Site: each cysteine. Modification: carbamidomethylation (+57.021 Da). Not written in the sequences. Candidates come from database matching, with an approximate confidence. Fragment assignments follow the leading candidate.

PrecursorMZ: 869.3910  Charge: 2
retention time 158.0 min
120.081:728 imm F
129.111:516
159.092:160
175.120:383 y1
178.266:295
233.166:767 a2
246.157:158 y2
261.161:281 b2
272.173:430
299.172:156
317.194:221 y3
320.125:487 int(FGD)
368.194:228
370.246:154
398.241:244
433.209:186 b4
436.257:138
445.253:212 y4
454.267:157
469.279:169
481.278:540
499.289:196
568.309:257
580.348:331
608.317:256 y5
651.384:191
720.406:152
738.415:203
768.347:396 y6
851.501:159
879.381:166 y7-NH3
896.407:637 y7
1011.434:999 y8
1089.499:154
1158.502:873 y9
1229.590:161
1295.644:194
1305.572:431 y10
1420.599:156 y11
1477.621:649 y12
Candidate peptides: {"LFGDFFDQCYQAAR": 0.99}
PTMs: only the fixed ones | Chemical formula: C79H108N20O23S | Monoisotopic mass: 1736.7617 Da | Matched intensity: 61% | Organism: Rhizobium etli | Neutral mass: 1736.767 Da | Residues the ladder does not order: L1-F2

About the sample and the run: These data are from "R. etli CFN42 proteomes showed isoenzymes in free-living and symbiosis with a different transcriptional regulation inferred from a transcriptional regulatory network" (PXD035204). The origin of the sample is Rhizobium etli CFN 42. Sample details: strain: CFN42; material: free-living cells; setting: free-living culture; time: 6 h growth; medium: minimal medium with ammonium chloride and succinate. Protease used: trypsin. Run on LTQ, fragmented with HCD.